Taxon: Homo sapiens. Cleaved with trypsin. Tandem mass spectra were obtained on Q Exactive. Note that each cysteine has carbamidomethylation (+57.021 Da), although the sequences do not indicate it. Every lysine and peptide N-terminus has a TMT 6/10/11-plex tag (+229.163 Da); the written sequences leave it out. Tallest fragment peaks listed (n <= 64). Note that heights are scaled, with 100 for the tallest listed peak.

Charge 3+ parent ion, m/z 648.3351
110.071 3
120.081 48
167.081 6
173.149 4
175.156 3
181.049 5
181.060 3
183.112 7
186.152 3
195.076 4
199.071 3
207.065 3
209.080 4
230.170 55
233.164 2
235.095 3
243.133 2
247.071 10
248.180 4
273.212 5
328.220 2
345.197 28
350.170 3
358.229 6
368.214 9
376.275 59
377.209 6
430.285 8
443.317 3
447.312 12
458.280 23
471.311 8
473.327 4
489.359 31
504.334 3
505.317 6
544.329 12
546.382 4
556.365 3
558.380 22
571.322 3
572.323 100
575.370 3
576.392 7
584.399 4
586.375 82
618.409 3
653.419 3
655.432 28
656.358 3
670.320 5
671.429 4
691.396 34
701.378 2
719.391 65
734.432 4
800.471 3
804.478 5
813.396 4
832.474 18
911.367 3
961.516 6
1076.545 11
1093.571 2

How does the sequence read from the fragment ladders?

The precursor m/z of 648.3351 at charge 3+ translates to a neutral mass of 1941.983 Da.

From a start of water plus a proton (19.018), the y ions read from the C-terminal end:
y1 376.275: +357.257 = K(+229.16)
y2 489.359: +113.084 = L/I
y3 656.358: +166.999 = S(+79.97)
Beyond the last y ion, up to the whole peptide (MH+): 1286.63 = residues left unassigned

Starting from a proton (1.007), the b series reads from the N-terminus:
b1 345.197: +344.190 = D with the terminal +229.16
b2 458.280: +113.083 = L/I
b3 572.323: +114.043 = N
b4 719.391: +147.068 = F
b5 832.474: +113.083 = L/I
b6 961.516: +129.042 = E
b7 1076.545: +115.029 = D

Across the two ladders, b 1076.545 to the complement of y 656.358: 211.10 = a gap that may be N + P (this step gives no order)

That gives DLNFLED<gap 211.10>S[+79.9663]LK; these steps do not settle the rest. L stands for leucine or isoleucine, which have the same mass.

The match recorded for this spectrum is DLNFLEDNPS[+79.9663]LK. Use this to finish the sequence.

211.10: NP, 211.096 by calculation
The whole peptide comes to 1941.985 Da, against 1941.983 measured.

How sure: 99%
Fragment annotation:
y(1)	376.275
y(2)	489.359
y(3)	656.358
y(4)++	377.209
b(1)	345.197
b(2)	458.280
b(3)	572.323
b(4)	719.391
b(5)	832.474
b(6)	961.516
b(7)	1076.545
y(3)-H3PO4	558.380
y(4)-H3PO4	655.432
y(4)-H3PO4++	328.220
b(4)-H2O	701.378
a(2)	430.285
a(3)	544.329
a(4)	691.396
a(5)	804.478
internal-LE	243.133
Imm-F	120.081
whole tag	230.170